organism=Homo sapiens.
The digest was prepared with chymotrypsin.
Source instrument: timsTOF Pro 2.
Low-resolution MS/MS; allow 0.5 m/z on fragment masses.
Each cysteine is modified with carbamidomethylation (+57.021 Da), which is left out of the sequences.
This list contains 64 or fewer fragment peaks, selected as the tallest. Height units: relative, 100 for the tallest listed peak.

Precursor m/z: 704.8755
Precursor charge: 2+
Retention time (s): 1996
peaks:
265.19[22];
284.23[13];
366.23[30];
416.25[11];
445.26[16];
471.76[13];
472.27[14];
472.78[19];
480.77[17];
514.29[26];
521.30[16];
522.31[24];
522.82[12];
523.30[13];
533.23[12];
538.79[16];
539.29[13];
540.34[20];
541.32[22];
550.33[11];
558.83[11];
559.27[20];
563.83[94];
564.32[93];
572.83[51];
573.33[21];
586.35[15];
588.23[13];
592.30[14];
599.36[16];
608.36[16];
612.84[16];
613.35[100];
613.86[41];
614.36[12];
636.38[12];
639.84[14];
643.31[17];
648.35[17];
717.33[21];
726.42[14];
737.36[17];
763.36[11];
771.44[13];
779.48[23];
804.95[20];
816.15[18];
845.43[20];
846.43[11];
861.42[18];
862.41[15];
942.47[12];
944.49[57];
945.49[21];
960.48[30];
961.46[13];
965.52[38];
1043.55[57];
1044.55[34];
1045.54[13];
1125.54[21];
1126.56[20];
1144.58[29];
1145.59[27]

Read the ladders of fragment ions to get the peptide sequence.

In neutral form, the 2+ precursor at m/z 704.8755 has a mass of 1407.736 Da.

y ions: C-terminus first, starting mass water plus a proton (19.018):
y2 265.19: +246.17 = perhaps D + M, or F + V, or M(+15.99) + V (order unknown)
y3 366.23: +101.04 = T
y5 564.32: +198.09 = perhaps P + T, or V + V (order unknown)
y7 779.48: +215.16 = perhaps K/Q + S, or N + T (order unknown)
y(n) 965.52: +186.04 = perhaps W, or A + D, or E + G, or S + V (order unknown)
y(n) 1125.54: +160.02 = C(+57.02)
Gap between the last y ion and the whole peptide (MH+): 283.20 = perhaps P + W (order unknown)

b fragments, read from the N-terminus, starting with one proton (1.007):
b(n) 284.23: +283.22 = perhaps P + W (order unknown)
b(n) 559.27: +275.04 = perhaps C(+57.02) + D, or F + K/Q, or K/Q + M(+15.99) (order unknown)
b(n) 717.33: +158.06 = perhaps A + S, or G + T (order unknown)
b(n) 845.43: +128.10 = K/Q
b(n) 944.49: +99.06 = V
b(n) 1043.55: +99.06 = V
b(n) 1144.58: +101.03 = T
Step from the final b ion to the whole peptide (MH+ - H2O): 246.15 = perhaps D + M, or F + V, or M(+15.99) + V (order unknown)

The complement of y 965.52 lies 115.04 from b 559.27: D
The complement of y 779.48 lies 71.00 from b 559.27: A
The complement of y 779.48 lies 87.06 from b 717.33: S

Result: (283.22 Da)CDAS(K/Q)VVT(246.17 Da), incomplete where a mass is shown.

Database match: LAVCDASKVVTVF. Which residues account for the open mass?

LAV weighs 283.190, for the gap of 283.22.
VF weighs 246.137, for the gap of 246.17.
The peptide's calculated mass is 1407.743 Da.

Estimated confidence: almost certain
Peak identities: y2 265.19 | b3 284.23 | y3 366.23 | a4 416.25 | b5-H2O 541.32 | b5 559.27 | y5 564.32 | b11 2+ 572.83 | y11 2+ 612.84 | y12 2+ 648.35 | b7 717.33 | y7 779.48 | b8 845.43 | b8 M+1 846.43 | b9 944.49 | b9 M+1 945.49 | y9 965.52 | b10 1043.55 | b10 M+1 1044.55 | y10 1125.54 | b11 1144.58